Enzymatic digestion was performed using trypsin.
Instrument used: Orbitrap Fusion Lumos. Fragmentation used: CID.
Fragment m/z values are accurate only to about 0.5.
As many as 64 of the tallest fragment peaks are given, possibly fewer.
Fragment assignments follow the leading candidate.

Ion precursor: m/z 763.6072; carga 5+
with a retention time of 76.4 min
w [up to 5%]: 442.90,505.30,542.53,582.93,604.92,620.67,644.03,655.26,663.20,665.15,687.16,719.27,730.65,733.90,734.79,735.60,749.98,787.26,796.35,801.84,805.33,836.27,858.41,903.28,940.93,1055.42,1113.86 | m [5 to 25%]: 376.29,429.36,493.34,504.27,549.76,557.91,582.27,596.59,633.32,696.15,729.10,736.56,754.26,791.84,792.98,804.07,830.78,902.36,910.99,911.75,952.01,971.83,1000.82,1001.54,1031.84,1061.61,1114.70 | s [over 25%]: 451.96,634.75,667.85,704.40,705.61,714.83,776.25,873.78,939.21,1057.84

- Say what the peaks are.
  376.29 -> y1 +K(+229.16), 504.27 -> y2 +Q, 633.32 -> y3 +E, 704.40 -> y4 +A, 805.33 -> y5 +T, 902.36 -> y6 +P, 451.96 -> y6 2+, 667.85 -> b12 3+, 1057.84 -> b13 2+ +L, 705.61 -> b13 3+, 776.25 -> b15 3+ +IV, 830.78 -> b16 3+ +Y, 873.78 -> b17 3+ +E, 493.34 -> y7-H3PO4 2+, 549.76 -> y8-H3PO4 2+, 858.41 -> y13-H3PO4 2+, 939.21 -> b19-H3PO4 3+, 505.30 -> y2 13C, 903.28 -> y6 13C

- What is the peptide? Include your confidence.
    (+229.16)-K(+229.16)K(+229.16)PEDSPSDDDVLIVYELT(+79.97)PTAEQK(+229.16): 0.98

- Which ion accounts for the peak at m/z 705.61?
  The peak at m/z 705.61 comes from b13 3+, that is, the first 13 residues (KKPEDSPSDDDVL), charge 3+.

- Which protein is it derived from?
  E3 SUMO-protein ligase RanBP2 (RANBP2, P49792), residues 2621 to 2645.

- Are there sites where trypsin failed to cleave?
  1, namely after K1.